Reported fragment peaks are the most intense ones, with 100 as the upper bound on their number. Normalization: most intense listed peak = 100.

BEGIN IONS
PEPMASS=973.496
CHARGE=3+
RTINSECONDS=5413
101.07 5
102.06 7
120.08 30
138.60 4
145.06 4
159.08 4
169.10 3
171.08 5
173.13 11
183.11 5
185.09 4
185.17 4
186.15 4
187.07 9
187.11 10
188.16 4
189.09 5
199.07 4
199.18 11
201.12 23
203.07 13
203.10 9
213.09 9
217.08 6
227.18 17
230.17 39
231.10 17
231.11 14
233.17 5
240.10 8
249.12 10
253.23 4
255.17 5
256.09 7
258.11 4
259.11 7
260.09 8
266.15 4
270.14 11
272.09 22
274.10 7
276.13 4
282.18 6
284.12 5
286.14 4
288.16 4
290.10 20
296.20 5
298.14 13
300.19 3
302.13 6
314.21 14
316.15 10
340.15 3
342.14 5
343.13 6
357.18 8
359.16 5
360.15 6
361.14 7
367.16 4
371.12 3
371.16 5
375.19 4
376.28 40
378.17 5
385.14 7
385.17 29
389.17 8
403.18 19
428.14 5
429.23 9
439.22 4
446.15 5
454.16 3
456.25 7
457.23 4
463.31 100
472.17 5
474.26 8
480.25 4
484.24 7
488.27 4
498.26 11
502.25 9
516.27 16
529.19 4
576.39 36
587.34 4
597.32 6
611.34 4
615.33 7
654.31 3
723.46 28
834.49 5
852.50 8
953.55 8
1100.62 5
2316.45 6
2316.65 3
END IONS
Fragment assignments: Imm-Q 101.07; Imm-E 102.06; Imm-F 120.08; b2-H2O 169.10; b2 187.11; whole tag 230.17; int GES-H2O 256.09; int SGD 260.09; int STV-H2O 270.14; int SDS-H2O 272.09; int GES 274.10; b3-H2O 284.12; int VGE 286.14; int STV 288.16; int SDS 290.10; int SLL-H2O 296.20; int DSL-H2O 298.14; b3 302.13; int SLL 314.21; int DSL 316.15; int TEQ 359.16; int FTE-H2O 360.15; int SGDT 361.14; b4-H2O 371.16; y1 376.28; int FTE 378.17; b4 389.17; int SDSL 403.18; int DSLL 429.23; y2 463.31; a5 474.26; b5-H2O 484.24; b5 502.25; y3 576.39; a6 587.34; b6-H2O 597.32; b6 615.33; y4 723.46; y5-H2O 834.49; y5 852.50; y6 953.55; y7 1100.62
Match: VSDSLLISTVGESGDTEQFTEFISK(+229.16) - 99%
Molecular formula: C125[13C]4H205N28[15N]O47
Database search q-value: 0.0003
Organism: Drosophila melanogaster
Observed mass: 2917.466 Da

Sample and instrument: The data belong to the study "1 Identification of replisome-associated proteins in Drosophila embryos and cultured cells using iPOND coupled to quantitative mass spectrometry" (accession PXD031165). Sample from Drosophila melanogaster. Sample details: material: whole embryos; time: 3-5 h after egg laying (post-MZT); extract: iPOND streptavidin pull-down of EdU-labelled nascent chromatin; multiplexed conditions: EdU pulse and thymidine chase replicates. Enzyme: trypsin. The spectra were recorded with HCD fragmentation.